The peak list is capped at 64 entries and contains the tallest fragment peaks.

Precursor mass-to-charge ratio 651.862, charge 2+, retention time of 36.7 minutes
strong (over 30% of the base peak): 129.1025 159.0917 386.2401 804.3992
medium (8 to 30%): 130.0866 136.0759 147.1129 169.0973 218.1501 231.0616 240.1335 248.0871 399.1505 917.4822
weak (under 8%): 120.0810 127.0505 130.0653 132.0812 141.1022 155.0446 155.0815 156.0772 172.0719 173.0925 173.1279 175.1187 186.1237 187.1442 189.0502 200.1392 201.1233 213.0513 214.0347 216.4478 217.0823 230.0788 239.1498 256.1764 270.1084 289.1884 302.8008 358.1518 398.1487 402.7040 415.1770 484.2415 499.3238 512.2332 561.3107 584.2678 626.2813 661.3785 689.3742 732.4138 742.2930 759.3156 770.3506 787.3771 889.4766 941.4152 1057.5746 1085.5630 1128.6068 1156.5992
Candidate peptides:
1. VRYAAQDIPAAK - very strong
PTMs: none
Elemental formula: C58H95N17O17
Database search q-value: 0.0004
Cleavage: one end was not made by the enzyme
Peaks accounted for: y1+ (147.1129), y2+ (218.1501), y3+ (289.1884), y4+ (386.2401), y5+ (499.3238), b2+ (256.1764), b5+ (561.3107), b6+ (689.3742), b7+ (804.3992), b7++ (402.7040), b8+ (917.4822), b10+ (1085.5630), b11+ (1156.5992), y1-H2O+ (129.1025), y1-NH3+ (130.0866), y2-H2O+ (200.1392), y2-NH3+ (201.1233), b2-NH3+ (239.1498), b7-NH3+ (787.3771), a6+ (661.3785), a10+ (1057.5746), internal-PA-CO (141.1022), internal-PA (169.0973), internal-PAA (240.1335), imm(Y) (136.0759)

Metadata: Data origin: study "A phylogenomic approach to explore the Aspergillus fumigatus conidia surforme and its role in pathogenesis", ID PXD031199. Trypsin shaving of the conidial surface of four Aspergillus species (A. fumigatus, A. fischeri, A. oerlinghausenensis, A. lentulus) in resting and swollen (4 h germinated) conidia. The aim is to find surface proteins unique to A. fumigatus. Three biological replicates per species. Experimental condition: material: conidial surface peptides (trypsin shaving); medium: potato dextrose agar. enzyme=trypsin. Instrument = Q Exactive HF.